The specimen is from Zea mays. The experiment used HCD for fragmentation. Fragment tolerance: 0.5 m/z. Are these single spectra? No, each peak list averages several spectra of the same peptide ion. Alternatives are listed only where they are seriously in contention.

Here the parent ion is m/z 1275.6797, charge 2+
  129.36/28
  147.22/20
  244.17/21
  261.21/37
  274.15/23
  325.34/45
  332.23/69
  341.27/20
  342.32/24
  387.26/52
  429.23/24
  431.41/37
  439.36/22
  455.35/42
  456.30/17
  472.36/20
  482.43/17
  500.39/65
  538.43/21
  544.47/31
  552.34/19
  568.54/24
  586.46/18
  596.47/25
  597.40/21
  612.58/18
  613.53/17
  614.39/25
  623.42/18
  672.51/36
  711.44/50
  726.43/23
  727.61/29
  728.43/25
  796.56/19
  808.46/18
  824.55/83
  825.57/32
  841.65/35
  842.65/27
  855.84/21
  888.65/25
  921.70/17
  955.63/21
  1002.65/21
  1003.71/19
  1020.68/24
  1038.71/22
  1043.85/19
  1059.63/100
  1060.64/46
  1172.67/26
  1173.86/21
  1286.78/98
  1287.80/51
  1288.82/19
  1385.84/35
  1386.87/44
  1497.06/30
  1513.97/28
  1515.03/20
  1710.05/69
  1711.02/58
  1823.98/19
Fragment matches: 147.22 = y1 +K | 261.21 = y2 +N | 332.23 = y3 +A | 431.41 = y4 +V | 544.47 = y5 +L | 672.51 = y6 +Q | 888.65 = y8 +TD | 1002.65 = y9 +N | 1059.63 = y10 +G | 1172.67 = y11 +I | 1286.78 = y12 +N | 1385.84 = y13 +V | 1513.97 = y14 +Q | 1710.05 = y16 +PV | 855.84 = y16^2+ | 1823.98 = y17 +N | 387.26 = b4 | 500.39 = b5 +L | 727.61 = b7 +LN | 841.65 = b8 +N | 482.43 = b5-H2O | 596.47 = b6-NH3 | 824.55 = b8-NH3 | 921.70 = b9-NH3 | 1020.68 = b10-NH3 | 472.36 = a5 | 244.17 = y2-NH3 or a3 | 825.57 = b8-NH3 M+1 | 1060.64 = y10 M+1 | 1173.86 = y11 M+1 | 1287.80 = y12 M+1 | 1515.03 = y14 M+1 | 1711.02 = y16 M+1
Proposed sequence: IASDLLNNPVQVNIGNTDQLVANK
P(correct): 0.99
Elemental formula: C109H184N32O38
Calculated monoisotopic mass: 2549.3449 Da
Intensity explained: 63%
Bonds covered: 17 of 23
Stretches of unproven order: I1-D4, L6-N7, P9-V10, T17-D18